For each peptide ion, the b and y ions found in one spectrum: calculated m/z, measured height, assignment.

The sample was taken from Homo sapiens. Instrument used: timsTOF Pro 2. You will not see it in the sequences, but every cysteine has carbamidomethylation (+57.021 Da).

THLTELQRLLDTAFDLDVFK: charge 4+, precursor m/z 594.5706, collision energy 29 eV
* 883.456	100 (y7+)
* 490.270	74 (b8++)
* 711.391	62 (b12++)
* 736.388	62 (y6+)
* 546.812	61 (b9++)
* 954.493	61 (y8+)
* 660.867	59 (b11++)
* 992.013	56 (b17++)
* 239.114	49 (b2+)
* 453.246	48 (b4+)
* 877.957	48 (b15++)
* 746.910	47 (b13++)
* 442.232	43 (y7++)
* 621.361	42 (y5+)
* 508.277	37 (y4+)
* 603.354	37 (b10++)
* 393.250	34 (y3+)
* 979.532	31 (b8+)
* 823.431	28 (b7+)
* 582.288	27 (b5+)
* 352.198	26 (b3+)
* 820.444	11 (b14++)
* 695.372	4 (b6+)

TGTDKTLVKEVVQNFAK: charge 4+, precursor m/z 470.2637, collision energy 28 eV
* 706.388	100 (y6+)
* 757.415	78 (b14++)
* 581.335	77 (y10++)
* 375.151	72 (b4+)
* 607.320	67 (y5+)
* 531.801	66 (y9++)
* 365.218	59 (y3+)
* 934.499	49 (y8+)
* 816.446	45 (b8+)
* 717.378	44 (b7+)
* 688.401	37 (y12++)
* 479.261	36 (y4+)
* 944.541	33 (b9+)
* 805.457	32 (y7+)
* 1062.594	23 (y9+)

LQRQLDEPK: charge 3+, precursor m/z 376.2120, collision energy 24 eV
* 507.272	100 (y8++)
* 443.243	34 (y7++)
* 244.166	31 (y2+)
* 601.319	28 (y5+)
* 373.208	23 (y3+)
* 754.421	22 (b6+)
* 639.394	17 (b5+)
* 885.479	16 (y7+)
* 442.235	16 (b7++)
* 729.378	15 (y6+)
* 488.235	13 (y4+)
* 526.310	11 (b4+)
* 398.251	10 (b3+)

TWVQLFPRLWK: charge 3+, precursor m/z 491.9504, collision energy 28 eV
* 544.324	100 (y8++)
* 593.858	61 (y9++)
* 288.134	53 (b2+)
* 699.430	52 (y5+)
* 423.753	50 (y6++)
* 1087.641	37 (y8+)
* 846.498	36 (y6+)
* 571.329	32 (b9++)
* 515.261	29 (b4+)
* 959.583	29 (y7+)

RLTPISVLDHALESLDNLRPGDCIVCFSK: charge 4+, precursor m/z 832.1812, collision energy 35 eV
* 658.888	100 (b12++)
* 602.346	80 (b11++)
* 1097.535	57 (y19++)
* 1062.017	55 (y18++)
* 995.588	45 (b9+)
* 783.382	43 (y13++)
* 880.981	14 (b16++)

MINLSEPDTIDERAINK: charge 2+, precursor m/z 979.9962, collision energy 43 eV
* 472.259	100 (b4+)
* 730.421	78 (y6+)
* 1059.579	72 (y9+)
* 359.175	68 (b3+)
* 374.240	65 (y3+)
* 845.448	62 (y7+)
* 445.277	56 (y4+)
* 1487.734	50 (y13+)
* 1600.818	39 (y14+)
* 245.132	38 (b2+)
* 1271.659	38 (y11+)
* 1229.572	30 (b11+)
* 559.291	26 (b5+)
* 601.378	26 (y5+)
* 1400.702	26 (y12+)
* 900.413	21 (b8+)
* 958.532	8 (y8+)

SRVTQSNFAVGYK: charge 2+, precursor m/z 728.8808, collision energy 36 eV
* 367.198	100 (y3+)
* 1090.564	56 (b10+)
* 991.496	36 (b9+)
* 244.140	35 (b2+)
* 1147.585	34 (b11+)
* 466.266	32 (y4+)
* 1310.649	28 (b12+)
* 798.414	27 (y7+)
* 537.303	25 (y5+)
* 684.372	25 (y6+)
* 572.315	24 (b5+)
* 773.390	23 (b7+)
* 310.176	22 (y2+)
* 659.347	21 (b6+)
* 920.458	19 (b8+)
* 1013.505	17 (y9+)
* 885.446	16 (y8+)
* 1213.621	14 (y11+)
* 1114.553	12 (y10+)
* 444.257	12 (b4+)

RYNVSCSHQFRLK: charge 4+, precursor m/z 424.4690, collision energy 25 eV
* 434.215	100 (b3+)
* 538.277	86 (y8++)
* 581.793	80 (y9++)
* 414.746	74 (y6++)
* 828.484	56 (y6+)
* 691.425	45 (y5+)
* 915.516	38 (y7+)
* 563.366	38 (y4+)
* 533.283	27 (b4+)

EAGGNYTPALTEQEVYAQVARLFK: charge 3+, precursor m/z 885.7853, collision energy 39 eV
* 982.036	100 (y17++)
* 1181.587	67 (b22++)
* 1032.560	66 (y18++)
* 1228.134	63 (y22++)
* 933.510	56 (y16++)
* 693.284	53 (b7+)
* 294.181	53 (y2+)
* 407.265	48 (y3+)
* 1171.113	47 (y20++)
* 429.173	42 (b5+)
* 315.130	39 (b4+)
* 1114.092	38 (y19++)
* 592.236	27 (b6+)
* 1095.631	18 (y9+)

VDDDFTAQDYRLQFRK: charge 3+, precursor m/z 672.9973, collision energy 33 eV
* 713.383	100 (y11++)
* 959.458	90 (y15++)
* 662.860	55 (y10++)
* 627.341	34 (y9++)
* 445.157	29 (b4+)
* 786.918	24 (y12++)
* 563.312	24 (y8++)
* 901.945	19 (y14++)
* 844.431	18 (y13++)
* 215.103	17 (b2+)
* 424.267	16 (y6++)
* 505.798	16 (y7++)
* 578.341	15 (y4+)
* 1007.395	15 (b9+)
* 330.130	14 (b3+)
* 693.273	13 (b6+)
* 592.225	10 (b5+)
* 892.368	10 (b8+)
* 1010.589	7 (y7+)

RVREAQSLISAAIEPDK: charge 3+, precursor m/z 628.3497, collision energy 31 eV
* 868.968	100 (b16++)
* 359.193	73 (y3+)
* 606.346	60 (b11++)
* 863.970	56 (y16++)
* 412.278	54 (b3+)
* 762.928	43 (b14++)
* 641.865	42 (b12++)
* 527.312	36 (b9++)
* 743.393	35 (y7+)
* 601.319	35 (y5+)
* 698.407	29 (b13++)
* 830.425	29 (y8+)
* 488.235	19 (y4+)
* 470.770	10 (b8++)
* 943.509	4 (y9+)

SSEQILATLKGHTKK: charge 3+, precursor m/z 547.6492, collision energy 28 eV
* 669.417	100 (y12++)
* 456.785	80 (y8++)
* 733.938	79 (y13++)
* 492.303	70 (y9++)
* 605.388	69 (y11++)
* 536.306	64 (b10++)
* 777.454	60 (y14++)
* 983.600	56 (y9+)
* 747.917	49 (b14++)
* 548.846	48 (y10++)
* 545.257	44 (b5+)
* 811.515	34 (y7+)
* 376.255	34 (y3+)
* 658.341	33 (b6+)
* 1096.684	25 (y10+)
* 912.562	22 (y8+)
* 698.431	17 (y6+)
* 432.173	13 (b4+)
* 570.336	10 (y5+)